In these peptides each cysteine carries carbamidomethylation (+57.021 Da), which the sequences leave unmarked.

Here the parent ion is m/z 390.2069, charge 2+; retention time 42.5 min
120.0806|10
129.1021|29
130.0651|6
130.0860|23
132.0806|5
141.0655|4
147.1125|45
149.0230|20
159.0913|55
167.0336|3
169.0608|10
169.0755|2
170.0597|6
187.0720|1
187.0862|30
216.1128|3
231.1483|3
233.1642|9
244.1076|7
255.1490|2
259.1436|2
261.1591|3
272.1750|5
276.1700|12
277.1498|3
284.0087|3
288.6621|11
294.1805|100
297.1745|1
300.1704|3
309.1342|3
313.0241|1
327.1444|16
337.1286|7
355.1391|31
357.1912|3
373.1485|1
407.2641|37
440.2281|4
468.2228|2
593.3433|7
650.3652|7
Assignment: EGWLFK
How sure: high
Mods: none
Elemental formula: C39H54N8O9
Calculated mass: 778.4014 Da
Mass error: -2.7 ppm
Matched intensity: 78%
Source protein: Oxysterol-binding protein 1 (OSBP, P22059)
Organism: Homo sapiens
Stretches of unproven order: none
Interpreted peaks:
* 120.0806 = imm F
* 129.1021 = y1-18
* 130.0860 = y1-17
* 147.1125 = y1
* 159.0913 = imm W
* 169.0608 = b2-18
* 187.0720 = b2
* 216.1128 = internal-GW-28
* 233.1642 = internal-LF-28
* 244.1076 = internal-GW
* 261.1591 = internal-LF
* 272.1750 = internal-WL-28
* 276.1700 = y2-18
* 288.6621 = y4-17^2
* 294.1805 = y2
* 297.1745 = y4^2
* 300.1704 = internal-WL
* 355.1391 = b3-18
* 357.1912 = internal-GWL
* 373.1485 = b3
* 407.2641 = y3
* 468.2228 = b4-18
* 593.3433 = y4
* 650.3652 = y5

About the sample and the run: The sample was obtained from Homo sapiens. Enzyme used for proteolysis: trypsin. These are HCD spectra.